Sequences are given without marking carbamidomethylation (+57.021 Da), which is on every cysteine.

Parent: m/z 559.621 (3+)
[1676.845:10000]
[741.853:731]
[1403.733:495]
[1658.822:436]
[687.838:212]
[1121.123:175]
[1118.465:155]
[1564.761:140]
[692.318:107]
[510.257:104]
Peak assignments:
1403.733: y10
687.838: b10²⁺
1676.845: prec
Interpretation: LCHDKETYK[hydroxyisobutyryl]LQR (0.20) / LCHDK[hydroxyisobutyryl]ETYKLQR (0.15) / something unlisted (0.65)
These differ only in where the modification sits.
Precursor neutral mass: 1675.841 Da

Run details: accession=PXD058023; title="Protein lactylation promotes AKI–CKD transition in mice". Source organism: Mus musculus. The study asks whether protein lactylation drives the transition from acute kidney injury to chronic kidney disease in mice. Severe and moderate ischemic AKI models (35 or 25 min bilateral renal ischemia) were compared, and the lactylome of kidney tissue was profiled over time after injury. Sample conditions: material: kidney. Cleavage enzyme: trypsin. The mass spectrometer used for acquisition was timsTOF Pro. Fragments with a clear isotope pattern were recalculated as singly charged ions.